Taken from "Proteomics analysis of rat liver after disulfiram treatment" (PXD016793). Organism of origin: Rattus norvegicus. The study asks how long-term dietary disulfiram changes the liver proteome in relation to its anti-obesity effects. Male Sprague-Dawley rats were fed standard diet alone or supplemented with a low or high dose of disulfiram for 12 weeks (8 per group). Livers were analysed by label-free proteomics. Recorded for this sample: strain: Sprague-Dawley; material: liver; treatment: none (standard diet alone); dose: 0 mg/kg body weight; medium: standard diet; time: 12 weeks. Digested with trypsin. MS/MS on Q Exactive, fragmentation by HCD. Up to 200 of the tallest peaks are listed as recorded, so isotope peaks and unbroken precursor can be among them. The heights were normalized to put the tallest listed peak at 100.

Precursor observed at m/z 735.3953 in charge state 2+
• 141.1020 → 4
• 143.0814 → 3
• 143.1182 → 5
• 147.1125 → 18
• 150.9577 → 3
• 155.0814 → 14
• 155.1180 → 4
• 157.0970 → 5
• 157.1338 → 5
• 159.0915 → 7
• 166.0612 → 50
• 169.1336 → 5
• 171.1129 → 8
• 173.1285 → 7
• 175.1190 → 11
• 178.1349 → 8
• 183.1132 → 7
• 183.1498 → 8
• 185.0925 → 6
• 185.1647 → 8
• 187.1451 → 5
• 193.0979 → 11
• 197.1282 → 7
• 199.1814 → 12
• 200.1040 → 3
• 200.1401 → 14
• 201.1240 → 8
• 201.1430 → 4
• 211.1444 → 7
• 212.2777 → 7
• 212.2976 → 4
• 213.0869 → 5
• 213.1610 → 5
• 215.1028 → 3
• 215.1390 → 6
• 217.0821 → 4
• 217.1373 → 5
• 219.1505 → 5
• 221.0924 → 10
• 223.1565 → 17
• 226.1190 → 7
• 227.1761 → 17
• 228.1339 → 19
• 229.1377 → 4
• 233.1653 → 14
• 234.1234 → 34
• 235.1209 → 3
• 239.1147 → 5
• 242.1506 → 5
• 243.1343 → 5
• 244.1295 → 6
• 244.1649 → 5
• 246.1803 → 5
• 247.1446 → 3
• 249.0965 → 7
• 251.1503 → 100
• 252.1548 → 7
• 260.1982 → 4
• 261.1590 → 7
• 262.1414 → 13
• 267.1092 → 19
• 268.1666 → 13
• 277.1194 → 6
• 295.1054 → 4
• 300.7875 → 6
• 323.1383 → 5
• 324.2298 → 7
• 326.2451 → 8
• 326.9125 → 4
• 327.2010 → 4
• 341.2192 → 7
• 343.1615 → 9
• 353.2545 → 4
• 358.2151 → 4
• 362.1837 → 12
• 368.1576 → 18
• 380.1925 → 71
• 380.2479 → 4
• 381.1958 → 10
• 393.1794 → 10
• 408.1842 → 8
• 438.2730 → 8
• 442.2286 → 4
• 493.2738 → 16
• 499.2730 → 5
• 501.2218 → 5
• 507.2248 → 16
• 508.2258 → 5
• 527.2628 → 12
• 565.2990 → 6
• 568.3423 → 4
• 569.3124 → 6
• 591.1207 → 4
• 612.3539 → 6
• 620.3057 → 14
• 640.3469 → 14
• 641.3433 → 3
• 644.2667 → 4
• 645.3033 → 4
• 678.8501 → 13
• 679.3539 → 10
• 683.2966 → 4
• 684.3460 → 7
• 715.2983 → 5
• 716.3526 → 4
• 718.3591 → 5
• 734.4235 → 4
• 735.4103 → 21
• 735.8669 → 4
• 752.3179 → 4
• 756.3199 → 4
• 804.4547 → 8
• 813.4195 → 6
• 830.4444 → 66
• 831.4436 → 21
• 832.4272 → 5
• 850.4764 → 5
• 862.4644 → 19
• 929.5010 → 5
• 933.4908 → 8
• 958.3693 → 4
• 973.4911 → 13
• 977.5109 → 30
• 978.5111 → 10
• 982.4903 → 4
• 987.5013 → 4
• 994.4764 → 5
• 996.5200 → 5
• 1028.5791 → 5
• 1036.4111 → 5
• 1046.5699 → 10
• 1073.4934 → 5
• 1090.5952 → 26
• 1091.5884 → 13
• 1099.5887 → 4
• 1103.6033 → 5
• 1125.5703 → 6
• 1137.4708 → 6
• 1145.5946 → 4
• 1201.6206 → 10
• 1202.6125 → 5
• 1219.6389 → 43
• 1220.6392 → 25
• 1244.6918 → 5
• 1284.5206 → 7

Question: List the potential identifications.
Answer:
- IHELFPLLNMDK [99%]

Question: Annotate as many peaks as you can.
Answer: 147.11 y1; 262.14 y2; 393.18 y3; 507.22 y4; 620.31 y5; 830.44 y7; 977.51 y8; 1090.60 y9; 1219.64 y10; 678.85 y11²⁺; 251.15 b2; 380.19 b3; 493.27 b4; 640.35 b5; 850.48 b7; 244.13 y2-H2O; 813.42 y7-NH3; 1201.62 y10-H2O; 362.18 b3-H2O; 223.16 a2; 612.35 a5; 183.15 int. PL-CO; 199.18 int. LL-CO; 200.14 int. LN-CO; 211.14 int. PL; 215.14 int. EL-CO; 227.18 int. LL; 228.13 int. LN; 233.17 int. LF-CO; 239.11 int. HE-CO; 243.13 int. EL; 249.10 int. HE-H2O; 261.16 int. LF; 267.11 int. HE; 324.23 int. PLL; 341.22 int. LLN; 358.22 int. LFP; 438.27 int. PLLN; 527.26 int. HELF; 569.31 int. PLLNM; 201.14 int. LN-CO 13C; 229.14 int. LN 13C; 252.15 b2 13C; 381.20 b3 13C; 508.23 y4 13C; 679.35 y11²⁺ 13C; 831.44 y7 13C; 978.51 y8 13C; 1220.64 y10 13C
Further peaks fit a co-eluting peptide: GYFIQPTVFGDVK/2 at m/z 735.89, with 221.09 b2; 246.18 y2; 368.16 b3; 565.30 y5; 862.46 y8; 1103.60 y10